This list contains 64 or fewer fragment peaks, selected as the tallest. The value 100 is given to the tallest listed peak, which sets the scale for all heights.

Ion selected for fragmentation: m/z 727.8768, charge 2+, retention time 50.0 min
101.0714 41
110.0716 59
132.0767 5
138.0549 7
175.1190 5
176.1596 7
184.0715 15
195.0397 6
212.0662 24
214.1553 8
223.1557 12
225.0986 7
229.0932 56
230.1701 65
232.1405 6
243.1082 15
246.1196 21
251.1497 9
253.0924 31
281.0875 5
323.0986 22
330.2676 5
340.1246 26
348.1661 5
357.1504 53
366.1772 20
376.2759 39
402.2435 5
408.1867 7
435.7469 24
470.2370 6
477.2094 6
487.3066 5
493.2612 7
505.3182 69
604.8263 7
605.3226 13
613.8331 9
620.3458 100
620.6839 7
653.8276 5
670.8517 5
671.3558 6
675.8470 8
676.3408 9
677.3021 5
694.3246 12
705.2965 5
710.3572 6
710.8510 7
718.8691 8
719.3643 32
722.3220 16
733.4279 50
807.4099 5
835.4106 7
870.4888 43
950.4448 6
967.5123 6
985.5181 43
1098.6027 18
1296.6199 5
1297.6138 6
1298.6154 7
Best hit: NNQIDHIDEK(tmt) (prob. 0.99)
Calculated monoisotopic mass: 1453.7364 Da; Species: Canis lupus; Measured neutral mass: 1453.739 Da; Order not fixed by the main ion series: none
Explained peaks: y1+ 376.2759, y2+ 505.3182, y3+ 620.3458, y4+ 733.4279, y5+ 870.4888, y5++ 435.7469, y6+ 985.5181, y6++ 493.2612, y7+ 1098.6027, y8++ 613.8331, y9++ 670.8517, b2+ 229.0932, b3+ 357.1504, b4+ 470.2370, b6+ 722.3220, b7+ 835.4106, b8+ 950.4448, y2-H2O+ 487.3066, y6-H2O+ 967.5123, y8-H2O++ 604.8263, y8-NH3++ 605.3226, b2-NH3+ 212.0662, b3-NH3+ 340.1246, b6-NH3+ 705.2965, a6+ 694.3246, a7+ 807.4099, precursor-H2O++ 718.8691, precursor-NH3++ 719.3643, internal HI-CO 223.1557, internal DH-CO 225.0986, internal NQ 243.1082, internal HI 251.1497, internal DH 253.0924, internal IDH 366.1772, Q immonium 101.0714, H immonium 110.0716, cleaved tag 230.1701, y9++ M+1 671.3558

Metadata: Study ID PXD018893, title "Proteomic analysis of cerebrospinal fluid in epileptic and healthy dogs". Sample origin: Canis lupus familiaris. The sample: material: cerebrospinal fluid. Digested with trypsin. The mass spectrometer was Q Exactive Plus.